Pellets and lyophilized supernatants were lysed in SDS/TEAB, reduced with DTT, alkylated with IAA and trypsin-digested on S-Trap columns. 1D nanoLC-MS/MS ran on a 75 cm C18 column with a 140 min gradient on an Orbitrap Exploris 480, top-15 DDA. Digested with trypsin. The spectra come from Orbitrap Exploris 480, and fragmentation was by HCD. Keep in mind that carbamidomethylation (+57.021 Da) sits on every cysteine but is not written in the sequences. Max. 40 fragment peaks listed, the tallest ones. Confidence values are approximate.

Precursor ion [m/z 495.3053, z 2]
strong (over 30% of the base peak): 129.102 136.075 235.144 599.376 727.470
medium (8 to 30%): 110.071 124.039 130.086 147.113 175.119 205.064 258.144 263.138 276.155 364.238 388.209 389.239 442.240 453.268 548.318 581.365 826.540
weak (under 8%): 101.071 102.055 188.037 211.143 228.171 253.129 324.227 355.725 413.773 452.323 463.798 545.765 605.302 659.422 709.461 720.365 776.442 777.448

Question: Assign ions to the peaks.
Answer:
- 102.055: imm. E
- 129.102: y1-H2O+
- 130.086: y1-NH3+
- 136.075: imm. Y
- 147.113: y1+
- 211.143: internal PI
- 228.171: internal VK
- 235.144: a2+
- 258.144: y2-H2O+
- 263.138: b2+
- 276.155: y2+
- 324.227: internal PII
- 355.725: y6-NH3++
- 364.238: y6++
- 389.239: y3+
- 413.773: y7++
- 452.323: internal KPII
- 453.268: internal PIIE
- 581.365: y5-H2O+
- 599.376: y5+
- 709.461: y6-H2O+
- 727.470: y6+
- 826.540: y7+

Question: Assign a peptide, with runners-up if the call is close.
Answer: YVKPIIEK, 99%

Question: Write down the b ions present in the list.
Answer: b2.

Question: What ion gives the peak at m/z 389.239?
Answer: m/z 389.239 = y3+; the last 3 residues (IEK), charge 1+.

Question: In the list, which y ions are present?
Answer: y1, y2, y3, y5, y6 and y7.

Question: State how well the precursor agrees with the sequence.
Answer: Against the calculated m/z of 495.3051, the error is +0.3 ppm.